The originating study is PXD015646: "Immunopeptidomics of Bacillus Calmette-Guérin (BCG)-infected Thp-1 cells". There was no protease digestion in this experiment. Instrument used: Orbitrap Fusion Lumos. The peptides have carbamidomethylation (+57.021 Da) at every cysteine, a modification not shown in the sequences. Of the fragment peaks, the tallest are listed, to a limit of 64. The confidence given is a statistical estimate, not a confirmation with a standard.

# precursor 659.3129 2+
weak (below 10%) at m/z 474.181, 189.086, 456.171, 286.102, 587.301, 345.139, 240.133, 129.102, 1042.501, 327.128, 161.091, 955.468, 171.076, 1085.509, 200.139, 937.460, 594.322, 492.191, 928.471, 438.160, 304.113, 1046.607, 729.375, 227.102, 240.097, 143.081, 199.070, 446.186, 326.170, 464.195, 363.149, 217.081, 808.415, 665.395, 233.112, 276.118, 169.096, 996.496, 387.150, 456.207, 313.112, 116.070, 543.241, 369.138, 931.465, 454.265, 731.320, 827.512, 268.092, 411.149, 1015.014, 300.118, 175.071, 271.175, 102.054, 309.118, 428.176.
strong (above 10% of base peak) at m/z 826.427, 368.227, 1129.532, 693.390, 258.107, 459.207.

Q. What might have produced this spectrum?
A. STSSEPAAKPEVD
Chance of being right: 99%

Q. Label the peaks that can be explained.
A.
ion	m/z
y2 +VD	233.112
y4 +PE	459.207
y5 +K	587.301
y7 +AA	729.375
y8 +P	826.427
y9 +E	955.468
y10 +S	1042.501
y11 +S	1129.532
b2 +ST	189.086
b3 +S	276.118
b4 +S	363.149
b5 +E	492.191
b8 +PAA	731.320
b11 +KPE	1085.509
y8-H2O	808.415
y9-H2O	937.460
b2-H2O	171.076
b3-H2O	258.107
b4-H2O	345.139
b5-H2O	474.181
a2	161.091
a5	464.195
internal-AA	143.081
internal-PA	169.096
internal-SS	175.071
internal-SE-H2O	199.070
internal-AK	200.139
internal-SE	217.081
internal-EP	227.102
internal-PAA	240.133
internal-AAK	271.175
internal-SSE-H2O	286.102
internal-SSE	304.113
internal-PEV	326.170
internal-PAAK	368.227
internal-KPEV	454.265
internal-PAAKPE	594.322
immonium E	102.054

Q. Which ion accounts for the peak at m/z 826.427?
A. Identity of m/z 826.427: y8 - the last 8 residues (PAAKPEVD), charge 1+.

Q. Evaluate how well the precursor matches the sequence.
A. Calculation gives m/z 659.3121, hence an error of +1.3 ppm.